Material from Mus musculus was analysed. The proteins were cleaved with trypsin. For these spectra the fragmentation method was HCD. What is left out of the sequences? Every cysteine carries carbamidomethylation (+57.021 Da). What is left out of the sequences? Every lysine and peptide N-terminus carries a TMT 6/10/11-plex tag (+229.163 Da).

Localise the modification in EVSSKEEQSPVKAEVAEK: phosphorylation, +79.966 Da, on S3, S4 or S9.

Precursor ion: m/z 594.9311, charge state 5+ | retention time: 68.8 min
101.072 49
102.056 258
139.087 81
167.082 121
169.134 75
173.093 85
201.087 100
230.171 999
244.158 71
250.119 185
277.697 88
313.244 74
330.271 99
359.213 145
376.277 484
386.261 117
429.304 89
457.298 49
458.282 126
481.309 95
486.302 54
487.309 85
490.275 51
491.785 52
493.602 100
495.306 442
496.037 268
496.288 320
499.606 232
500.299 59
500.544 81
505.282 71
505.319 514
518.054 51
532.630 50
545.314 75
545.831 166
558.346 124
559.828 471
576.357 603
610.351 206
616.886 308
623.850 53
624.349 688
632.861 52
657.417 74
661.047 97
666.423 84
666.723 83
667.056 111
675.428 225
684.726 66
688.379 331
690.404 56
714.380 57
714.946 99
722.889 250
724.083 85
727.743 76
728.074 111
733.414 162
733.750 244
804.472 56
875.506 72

Checked against b_5++ at 495.306, b_6++ at 559.828 and b_7++ at 624.349: S9 fits, no fit for S4. Judged by b_5++ at 495.306, b_6++ at 559.828 and b_7++ at 624.349, the fit is to S9 and not to S3. Assigned site S9: EVSSKEEQS(ph)PVKAEVAEK.

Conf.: confident
Fragment ions: 376.277 y_1+; 505.319 y_2+; 576.357 y_3+; 675.428 y_4+; 804.472 y_5+; 875.506 y_6+; 616.886 y_7++; 666.423 y_8++; 714.946 y_9++; 532.630 y_10+++; 359.213 b_1+; 458.282 b_2+; 545.314 b_3+; 495.306 b_5++; 559.828 b_6++; 624.349 b_7++; 688.379 b_8++; 487.309 y_2-H2O+; 244.158 y_2-H2O++; 558.346 y_3-H2O+; 657.417 y_4-H2O+; 486.302 b_5-H2O++; 722.889 b_9-H3PO4++; 173.093 internal AE-CO; 201.087 internal AE; 429.304 internal KA; 101.072 imm. Q; 102.056 imm. E; 230.171 intact tag